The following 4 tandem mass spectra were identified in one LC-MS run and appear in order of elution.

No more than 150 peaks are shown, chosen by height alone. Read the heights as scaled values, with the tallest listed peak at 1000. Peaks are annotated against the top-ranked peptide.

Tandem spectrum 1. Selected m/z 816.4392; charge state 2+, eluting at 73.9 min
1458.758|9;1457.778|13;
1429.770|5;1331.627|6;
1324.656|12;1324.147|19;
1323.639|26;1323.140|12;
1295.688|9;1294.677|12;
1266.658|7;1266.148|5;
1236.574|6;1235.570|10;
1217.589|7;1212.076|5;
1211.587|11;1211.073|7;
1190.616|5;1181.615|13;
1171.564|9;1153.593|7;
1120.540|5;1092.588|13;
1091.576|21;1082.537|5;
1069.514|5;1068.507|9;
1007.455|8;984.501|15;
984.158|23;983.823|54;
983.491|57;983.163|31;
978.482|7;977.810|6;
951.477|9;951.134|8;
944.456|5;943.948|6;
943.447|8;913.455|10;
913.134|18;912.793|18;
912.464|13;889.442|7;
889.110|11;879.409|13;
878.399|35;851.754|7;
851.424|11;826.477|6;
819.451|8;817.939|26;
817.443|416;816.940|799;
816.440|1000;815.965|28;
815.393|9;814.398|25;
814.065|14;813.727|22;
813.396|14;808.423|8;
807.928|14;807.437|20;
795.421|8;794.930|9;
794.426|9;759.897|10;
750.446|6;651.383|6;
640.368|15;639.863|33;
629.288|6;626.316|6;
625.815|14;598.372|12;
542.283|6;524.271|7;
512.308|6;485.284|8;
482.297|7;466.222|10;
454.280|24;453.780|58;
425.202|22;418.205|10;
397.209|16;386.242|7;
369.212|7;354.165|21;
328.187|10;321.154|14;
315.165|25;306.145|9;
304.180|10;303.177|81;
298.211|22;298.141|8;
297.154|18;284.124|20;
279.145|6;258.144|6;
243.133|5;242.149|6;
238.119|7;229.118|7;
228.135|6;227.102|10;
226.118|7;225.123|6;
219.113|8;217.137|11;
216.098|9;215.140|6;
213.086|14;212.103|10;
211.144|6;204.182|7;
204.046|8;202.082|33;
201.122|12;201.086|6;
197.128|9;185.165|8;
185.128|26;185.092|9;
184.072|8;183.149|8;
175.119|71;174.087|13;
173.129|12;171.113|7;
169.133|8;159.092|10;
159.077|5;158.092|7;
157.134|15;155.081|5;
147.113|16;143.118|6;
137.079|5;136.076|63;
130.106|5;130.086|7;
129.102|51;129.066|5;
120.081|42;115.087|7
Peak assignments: 136.076 -> imm. Y, 137.079 -> imm. Y isotope, 158.092 -> y1-NH3, 175.119 -> y1, 197.128 -> a2, 225.123 -> b2, 258.144 -> int(AVS), 321.154 -> y2-NH3, 354.165 -> b3, 397.209 -> a4, 425.202 -> b4, 453.780 -> y7^2, 454.280 -> y7^2 isotope, 524.271 -> b5, 639.863 -> y11^2, 640.368 -> y11^2 isotope, 651.383 -> y5, 750.446 -> y6, 807.437 -> p-H2O^2, 807.928 -> p-NH3^2, 808.423 -> p-NH3^2 isotope, 816.440 -> p^2, 816.940 -> p^2 isotope, 817.443 -> p^2 2nd isotope, 817.939 -> p^2 3rd isotope, 1082.537 -> b10, 1091.576 -> y9-NH3, 1092.588 -> y9-NH3 isotope, 1181.615 -> b11, 1429.770 -> a13, 1457.778 -> b13
Candidate sequences:
  (-17.03)-QLEAVSDRVTVLYR (0.99)
Molecular formula: C72H118N20O23; Mass error: -2.5 ppm; Share of listed intensity explained: 65%; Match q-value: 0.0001; Source protein: Ubiquinone biosynthesis monooxygenase COQ6, mitochondrial (COQ6, Q9Y2Z9)

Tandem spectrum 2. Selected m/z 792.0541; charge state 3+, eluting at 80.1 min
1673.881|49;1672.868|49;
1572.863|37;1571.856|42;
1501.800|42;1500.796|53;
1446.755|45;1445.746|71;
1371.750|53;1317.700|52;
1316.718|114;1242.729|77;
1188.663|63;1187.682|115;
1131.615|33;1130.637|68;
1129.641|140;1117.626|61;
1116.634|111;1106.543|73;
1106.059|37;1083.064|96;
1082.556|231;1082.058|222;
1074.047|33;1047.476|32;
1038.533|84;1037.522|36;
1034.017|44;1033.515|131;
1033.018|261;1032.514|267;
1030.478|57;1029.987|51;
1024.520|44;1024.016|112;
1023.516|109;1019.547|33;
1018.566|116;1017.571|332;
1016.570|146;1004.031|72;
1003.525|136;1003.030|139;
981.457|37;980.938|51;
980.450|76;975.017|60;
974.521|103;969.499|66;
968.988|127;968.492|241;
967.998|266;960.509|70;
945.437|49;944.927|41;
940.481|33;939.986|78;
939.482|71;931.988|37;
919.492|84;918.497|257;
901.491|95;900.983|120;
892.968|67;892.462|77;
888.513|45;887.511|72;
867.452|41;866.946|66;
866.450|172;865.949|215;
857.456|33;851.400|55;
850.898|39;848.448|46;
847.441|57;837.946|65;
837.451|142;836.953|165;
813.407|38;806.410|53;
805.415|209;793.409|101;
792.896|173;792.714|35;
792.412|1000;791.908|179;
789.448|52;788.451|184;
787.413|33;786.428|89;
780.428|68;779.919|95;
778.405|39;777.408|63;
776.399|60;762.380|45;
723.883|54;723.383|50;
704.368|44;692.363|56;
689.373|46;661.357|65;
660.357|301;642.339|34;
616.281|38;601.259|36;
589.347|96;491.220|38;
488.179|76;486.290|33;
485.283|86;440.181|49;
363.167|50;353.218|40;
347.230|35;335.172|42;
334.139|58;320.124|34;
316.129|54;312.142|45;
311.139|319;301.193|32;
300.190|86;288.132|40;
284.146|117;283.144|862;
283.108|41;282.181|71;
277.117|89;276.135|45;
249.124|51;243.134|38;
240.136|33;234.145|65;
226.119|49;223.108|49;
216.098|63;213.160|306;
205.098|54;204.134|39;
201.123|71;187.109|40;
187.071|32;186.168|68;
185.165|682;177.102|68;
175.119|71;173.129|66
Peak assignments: 187.109 -> y2-NH3, 204.134 -> y2, 283.144 -> a2, 284.146 -> a2 isotope, 311.139 -> b2, 312.142 -> b2 isotope, 316.129 -> int(FEG-H2O), 320.124 -> int(FGD), 334.139 -> int(FEG), 440.181 -> b3, 589.347 -> y5, 704.368 -> y6, 723.383 -> y13^2, 723.883 -> y13^2 isotope, 779.919 -> y14^2, 787.413 -> y7-H2O, 805.415 -> y7, 865.949 -> y16^2, 866.450 -> y16^2 isotope, 866.946 -> y16^2 2nd isotope, 867.452 -> y16^2 3rd isotope, 918.497 -> y8, 939.482 -> y17^2, 939.986 -> y17^2 isotope, 940.481 -> y17^2 2nd isotope, 967.998 -> y18^2, 968.492 -> y18^2 isotope, 968.988 -> y18^2 2nd isotope, 1017.571 -> y9, 1018.566 -> y9 isotope, 1023.516 -> y19-H2O^2, 1024.016 -> y19-H2O^2 isotope, 1024.520 -> y19-H2O^2 2nd isotope, 1032.514 -> y19^2, 1033.018 -> y19^2 isotope, 1033.515 -> y19^2 2nd isotope, 1034.017 -> y19^2 3rd isotope, 1106.059 -> y20^2, 1116.634 -> y10, 1187.682 -> y11, 1316.718 -> y12, 1445.746 -> y13, 1446.755 -> y13 isotope
Candidate sequences:
  YFEGFGDIEEAVVITDRQTGK (0.99)
Molecular formula: C106H160N26O36; Mass error: -3.5 ppm; Share of listed intensity explained: 38%; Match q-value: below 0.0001; Source protein: RNA-binding protein 38 (RBM38, Q9H0Z9)
Further peaks fit a co-eluting peptide: LVSAGFQTAEELLEVKPSELSK/3 at m/z 792.43, with 213.160 -> b2, 234.145 -> y2, 300.190 -> b3, 347.230 -> y3, 660.357 -> y6, 788.451 -> y7, 1129.641 -> y10, 1242.729 -> y11, 1571.856 -> y14

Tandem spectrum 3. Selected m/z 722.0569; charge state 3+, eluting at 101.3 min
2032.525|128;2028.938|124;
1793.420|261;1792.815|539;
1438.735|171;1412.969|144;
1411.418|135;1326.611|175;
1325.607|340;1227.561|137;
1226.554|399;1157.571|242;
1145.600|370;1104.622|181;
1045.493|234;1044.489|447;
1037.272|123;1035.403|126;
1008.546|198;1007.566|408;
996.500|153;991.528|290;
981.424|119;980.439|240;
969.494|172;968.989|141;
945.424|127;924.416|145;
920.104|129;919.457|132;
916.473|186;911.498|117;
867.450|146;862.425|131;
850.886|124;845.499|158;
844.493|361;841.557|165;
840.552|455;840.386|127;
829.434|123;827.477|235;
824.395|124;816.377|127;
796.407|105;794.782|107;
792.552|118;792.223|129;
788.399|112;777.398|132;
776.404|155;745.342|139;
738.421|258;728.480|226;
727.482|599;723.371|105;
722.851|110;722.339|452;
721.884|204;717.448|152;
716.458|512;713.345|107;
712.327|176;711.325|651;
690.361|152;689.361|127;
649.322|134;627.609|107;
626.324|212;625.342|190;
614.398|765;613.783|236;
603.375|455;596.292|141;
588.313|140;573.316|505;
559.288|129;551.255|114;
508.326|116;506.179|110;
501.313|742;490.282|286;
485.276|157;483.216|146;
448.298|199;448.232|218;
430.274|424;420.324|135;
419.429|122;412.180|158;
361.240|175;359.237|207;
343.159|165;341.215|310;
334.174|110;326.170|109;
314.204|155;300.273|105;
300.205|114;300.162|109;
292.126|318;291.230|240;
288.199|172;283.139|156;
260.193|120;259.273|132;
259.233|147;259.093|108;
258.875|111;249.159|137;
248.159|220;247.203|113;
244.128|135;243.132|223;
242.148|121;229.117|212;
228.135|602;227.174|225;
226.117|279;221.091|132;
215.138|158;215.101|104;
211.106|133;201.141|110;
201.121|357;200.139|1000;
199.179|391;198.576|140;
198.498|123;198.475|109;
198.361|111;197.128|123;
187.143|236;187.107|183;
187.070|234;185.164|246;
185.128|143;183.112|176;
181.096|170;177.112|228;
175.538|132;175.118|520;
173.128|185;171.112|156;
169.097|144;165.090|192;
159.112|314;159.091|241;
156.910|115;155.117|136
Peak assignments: 221.091 -> b2, 248.159 -> y2, 334.174 -> b3, 361.240 -> y3, 490.282 -> y4, 559.288 -> b5, 603.375 -> y5, 716.458 -> y6, 745.342 -> b7, 816.377 -> b8, 827.477 -> y7-NH3, 844.493 -> y7, 845.499 -> y7 isotope, 867.450 -> y15^2, 1007.566 -> y8, 1044.489 -> b10, 1045.493 -> b10 isotope, 1157.571 -> b11
Candidate sequences:
  YGIPQGEALDIYQIIELTK (0.90)
Molecular formula: C100H158N22O31; Mass error: +1.2 ppm; Share of listed intensity explained: 14%; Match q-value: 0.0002; Source protein: DNA polymerase subunit gamma-1 (POLG, P54098)

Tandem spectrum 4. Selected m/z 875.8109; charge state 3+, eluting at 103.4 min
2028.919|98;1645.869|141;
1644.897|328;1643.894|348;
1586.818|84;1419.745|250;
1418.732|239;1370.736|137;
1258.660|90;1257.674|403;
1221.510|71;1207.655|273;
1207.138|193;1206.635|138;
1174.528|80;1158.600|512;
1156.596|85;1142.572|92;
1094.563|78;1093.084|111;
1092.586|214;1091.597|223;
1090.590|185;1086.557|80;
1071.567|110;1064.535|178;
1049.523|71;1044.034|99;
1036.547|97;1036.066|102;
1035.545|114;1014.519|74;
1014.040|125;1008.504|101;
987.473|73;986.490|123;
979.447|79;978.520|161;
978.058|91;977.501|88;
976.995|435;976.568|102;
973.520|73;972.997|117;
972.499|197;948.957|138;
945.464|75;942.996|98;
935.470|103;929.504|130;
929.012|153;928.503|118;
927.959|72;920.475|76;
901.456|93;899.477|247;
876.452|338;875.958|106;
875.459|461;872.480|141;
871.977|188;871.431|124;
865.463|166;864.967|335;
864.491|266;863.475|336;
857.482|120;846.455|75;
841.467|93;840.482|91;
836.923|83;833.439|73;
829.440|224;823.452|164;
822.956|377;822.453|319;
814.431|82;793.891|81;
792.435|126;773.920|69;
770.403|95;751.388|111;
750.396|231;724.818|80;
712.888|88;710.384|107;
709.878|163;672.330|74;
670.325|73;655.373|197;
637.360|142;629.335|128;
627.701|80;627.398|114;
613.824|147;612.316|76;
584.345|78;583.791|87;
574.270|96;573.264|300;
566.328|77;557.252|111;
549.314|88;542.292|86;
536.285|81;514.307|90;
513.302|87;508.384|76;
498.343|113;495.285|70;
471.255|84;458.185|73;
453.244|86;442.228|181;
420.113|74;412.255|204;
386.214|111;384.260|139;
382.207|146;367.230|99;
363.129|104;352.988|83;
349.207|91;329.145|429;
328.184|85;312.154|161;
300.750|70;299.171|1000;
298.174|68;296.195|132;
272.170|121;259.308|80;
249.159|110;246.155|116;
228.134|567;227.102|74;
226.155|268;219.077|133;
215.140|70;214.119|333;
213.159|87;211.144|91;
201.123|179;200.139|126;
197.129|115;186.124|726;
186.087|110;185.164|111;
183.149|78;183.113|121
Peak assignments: 186.124 -> a2, 214.119 -> b2, 328.184 -> int(VDL), 329.145 -> b3, 384.260 -> y3-NH3, 442.228 -> b4, 458.185 -> int(DLND), 498.343 -> y4, 709.878 -> y11^2, 710.384 -> y11^2 isotope, 773.920 -> y12^2, 822.453 -> y13^2, 822.956 -> y13^2 isotope, 823.452 -> y13^2 2nd isotope, 863.475 -> y14-NH3^2, 871.977 -> y14^2, 872.480 -> y14^2 isotope, 978.058 -> y16^2, 1064.535 -> b18^2, 1092.586 -> y18^2, 1093.084 -> y18^2 isotope, 1156.596 -> y9-H2O, 1206.635 -> y20^2, 1207.138 -> y20^2 isotope, 1207.655 -> b11, 1418.732 -> y11, 1419.745 -> y11 isotope, 1643.894 -> y13, 1644.897 -> y13 isotope
Candidate sequences:
  NVDLNDVLVPKPFSQFWQPLLR (0.90)
Molecular formula: C124H189N31O32; Mass error: -0.2 ppm; Share of listed intensity explained: 28%; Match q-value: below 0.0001; Source protein: Ribosomal biogenesis protein LAS1L (LAS1L, Q9Y4W2)

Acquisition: Organism(s): Homo sapiens. Sample conditions: strain: HEK293; material: cell lysate; extract: GFP-Trap affinity pull-down. Enzyme used for proteolysis: trypsin. Which instrument and fragmentation? Q Exactive HF-X and HCD.